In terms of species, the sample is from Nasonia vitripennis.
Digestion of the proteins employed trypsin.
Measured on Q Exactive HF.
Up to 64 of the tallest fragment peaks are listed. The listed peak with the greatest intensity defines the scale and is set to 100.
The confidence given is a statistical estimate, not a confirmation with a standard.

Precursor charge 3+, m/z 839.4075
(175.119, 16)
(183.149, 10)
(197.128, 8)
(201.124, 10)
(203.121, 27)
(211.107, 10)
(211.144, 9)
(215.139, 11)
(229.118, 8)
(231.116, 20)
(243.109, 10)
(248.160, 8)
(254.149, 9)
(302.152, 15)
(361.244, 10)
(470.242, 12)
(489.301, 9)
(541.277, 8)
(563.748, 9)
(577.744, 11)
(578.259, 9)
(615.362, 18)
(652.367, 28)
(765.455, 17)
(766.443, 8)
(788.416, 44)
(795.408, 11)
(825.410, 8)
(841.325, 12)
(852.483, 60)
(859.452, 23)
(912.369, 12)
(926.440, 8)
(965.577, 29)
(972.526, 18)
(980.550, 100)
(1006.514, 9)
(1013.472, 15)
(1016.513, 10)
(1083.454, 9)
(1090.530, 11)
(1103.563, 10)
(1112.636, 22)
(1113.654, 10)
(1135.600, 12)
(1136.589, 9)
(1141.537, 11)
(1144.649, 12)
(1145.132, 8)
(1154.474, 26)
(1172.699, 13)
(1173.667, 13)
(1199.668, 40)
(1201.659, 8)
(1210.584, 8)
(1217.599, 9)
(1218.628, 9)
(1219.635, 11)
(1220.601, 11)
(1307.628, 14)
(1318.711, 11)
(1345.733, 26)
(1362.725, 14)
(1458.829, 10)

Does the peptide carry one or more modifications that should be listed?
Yes, specifically carbamidomethylation on C2 and carbamidomethylation on C5.

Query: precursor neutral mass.
2515.201 Da [(m/z − 1.00728) × 3].

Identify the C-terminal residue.
K, that is, lysine.

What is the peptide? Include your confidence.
{"GC(+57.02)GIC(+57.02)HGVAGNAYSFLSLYQLTK": "99%"}

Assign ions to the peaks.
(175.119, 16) [none]
(183.149, 10) [none]
(197.128, 8) [none]
(201.124, 10) [none]
(203.121, 27) [none]
(211.107, 10) [none]
(211.144, 9) [none]
(215.139, 11) [none]
(229.118, 8) [none]
(231.116, 20) [none]
(243.109, 10) [int. AGN]
(248.160, 8) [y2]
(254.149, 9) [none]
(302.152, 15) [none]
(361.244, 10) [y3]
(470.242, 12) [none]
(489.301, 9) [y4]
(541.277, 8) [none]
(563.748, 9) [none]
(577.744, 11) [b12 2+]
(578.259, 9) [none]
(615.362, 18) [none]
(652.367, 28) [y5]
(765.455, 17) [y6]
(766.443, 8) [none]
(788.416, 44) [none]
(795.408, 11) [none]
(825.410, 8) [none]
(841.325, 12) [none]
(852.483, 60) [y7]
(859.452, 23) [none]
(912.369, 12) [b9]
(926.440, 8) [none]
(965.577, 29) [y8]
(972.526, 18) [none]
(980.550, 100) [none]
(1006.514, 9) [none]
(1013.472, 15) [none]
(1016.513, 10) [none]
(1083.454, 9) [b11]
(1090.530, 11) [none]
(1103.563, 10) [none]
(1112.636, 22) [y9]
(1113.654, 10) [none]
(1135.600, 12) [none]
(1136.589, 9) [none]
(1141.537, 11) [none]
(1144.649, 12) [none]
(1145.132, 8) [none]
(1154.474, 26) [b12]
(1172.699, 13) [none]
(1173.667, 13) [none]
(1199.668, 40) [y10]
(1201.659, 8) [none]
(1210.584, 8) [none]
(1217.599, 9) [none]
(1218.628, 9) [none]
(1219.635, 11) [none]
(1220.601, 11) [none]
(1307.628, 14) [none]
(1318.711, 11) [none]
(1345.733, 26) [none]
(1362.725, 14) [y11]
(1458.829, 10) [none]
Probable co-eluting peptide: MVAASVPPGHILPLYIAPLTNESK [z=3] - b2 231.116, b3 302.152, y7 788.416, y8 859.452, y10 1135.600, y12 1345.733, y13 1458.829